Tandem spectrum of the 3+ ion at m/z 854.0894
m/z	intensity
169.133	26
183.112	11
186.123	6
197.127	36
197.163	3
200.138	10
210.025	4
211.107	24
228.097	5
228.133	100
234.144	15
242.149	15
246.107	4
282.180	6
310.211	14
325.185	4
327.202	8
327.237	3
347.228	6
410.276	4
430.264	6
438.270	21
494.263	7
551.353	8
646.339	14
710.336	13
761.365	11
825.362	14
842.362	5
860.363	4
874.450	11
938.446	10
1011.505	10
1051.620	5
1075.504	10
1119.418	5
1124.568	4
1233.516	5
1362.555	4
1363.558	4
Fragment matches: 234.144 = y2, 347.228 = y3, 494.263 = y4, 710.336 = y6, 825.362 = y7, 938.446 = y8, 1075.504 = y9, 842.362 = y15^2, 228.133 = b2, 327.202 = b3, 430.264 = y4-64, 646.339 = y6-64, 761.365 = y7-64, 874.450 = y8-64, 1011.505 = y9-64, 211.107 = b2-17, 200.138 = a2, 169.133 = int. VP-28, 186.123 = int. GK, 197.127 = int. VP, 242.149 = int. IQ, 310.211 = int. PVI, 438.270 = int. PVIQ, 551.353 = int. PVIQI
Suggested sequence: LNVPVIQINTGKGC(triox)HLDSEM(ox)ISK (0.35)
Neutral mass: 2559.246 Da

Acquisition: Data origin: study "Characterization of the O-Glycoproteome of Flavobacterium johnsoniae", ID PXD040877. The sample comes from Flavobacterium johnsoniae UW101. Sample conditions: strain: UW101; material: soluble fraction; extract: SDS-PAGE gel bands, trypsin digest. Protease for the digest: trypsin. The spectra were recorded on Orbitrap Fusion Lumos.